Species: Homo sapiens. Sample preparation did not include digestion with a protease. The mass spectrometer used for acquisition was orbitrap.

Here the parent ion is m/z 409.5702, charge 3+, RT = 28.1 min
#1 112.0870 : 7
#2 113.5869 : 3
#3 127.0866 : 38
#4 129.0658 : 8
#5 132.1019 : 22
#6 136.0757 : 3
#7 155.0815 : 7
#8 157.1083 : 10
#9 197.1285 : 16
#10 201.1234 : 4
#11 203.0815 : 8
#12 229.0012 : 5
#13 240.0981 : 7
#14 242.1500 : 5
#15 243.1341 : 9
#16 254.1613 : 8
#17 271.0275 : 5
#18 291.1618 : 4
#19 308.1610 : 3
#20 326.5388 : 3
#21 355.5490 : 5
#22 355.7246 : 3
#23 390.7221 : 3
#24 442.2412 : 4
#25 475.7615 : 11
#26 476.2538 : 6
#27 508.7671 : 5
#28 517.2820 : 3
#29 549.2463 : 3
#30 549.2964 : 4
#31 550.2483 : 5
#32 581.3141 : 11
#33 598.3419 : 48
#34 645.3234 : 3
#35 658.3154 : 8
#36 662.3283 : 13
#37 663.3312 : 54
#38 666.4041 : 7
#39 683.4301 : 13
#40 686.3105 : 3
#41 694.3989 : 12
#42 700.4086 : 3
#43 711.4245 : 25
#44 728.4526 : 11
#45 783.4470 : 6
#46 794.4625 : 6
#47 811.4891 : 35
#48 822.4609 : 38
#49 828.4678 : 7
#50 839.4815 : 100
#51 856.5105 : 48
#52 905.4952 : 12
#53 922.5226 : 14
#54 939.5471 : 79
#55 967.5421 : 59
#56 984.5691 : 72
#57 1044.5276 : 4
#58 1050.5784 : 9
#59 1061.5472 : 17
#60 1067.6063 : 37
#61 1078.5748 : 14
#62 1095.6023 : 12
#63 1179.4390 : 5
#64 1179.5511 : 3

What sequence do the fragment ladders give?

The 3+ precursor at m/z 409.5702 corresponds to a neutral mass of 1225.689 Da.

Here is the b series, read from the N-terminus and starting from a proton (1.007):
b2 254.1613: +253.1540 = a gap that fits P + R (order open)
b4 442.2412: +188.0799 = a gap that fits G + M, or S + T (order open)
b5 598.3419: +156.1007 = R
b6 711.4245: +113.0826 = L/I
b7 839.4815: +128.0570 = Q
b8 967.5421: +128.0606 = Q
b9 1095.6023: +128.0602 = Q
What is left from the last b ion to MH+ less water: 113.08 = L/I

Reading, N- to C-terminus: (253.1540 Da)(188.0799 Da)RLQQQL (unresolved stretches are given as masses). L is written for L/I.

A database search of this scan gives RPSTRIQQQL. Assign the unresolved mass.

253.1540 Da is RP, whose residues add up to 253.154.
188.0799 Da is ST, whose residues add up to 188.080.
Whole peptide: calculated 1225.689 Da, measured 1225.689.

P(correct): 0.99
Assignments: immonium R-NH3 112.0870, y1 132.1019, y2-H2O 242.1500, y2-NH3 243.1341, b2 254.1613, b5-NH3²⁺ 291.1618, b4 442.2412, b8-NH3²⁺ 475.7615, b5-NH3 581.3141, b5 598.3419, a6 683.4301, b6-NH3 694.3989, b6 711.4245, a7 811.4891, b7-NH3 822.4609, b7 839.4815, a8 939.5471, b8 967.5421, a9 1067.6063, b9-NH3 1078.5748, b9 1095.6023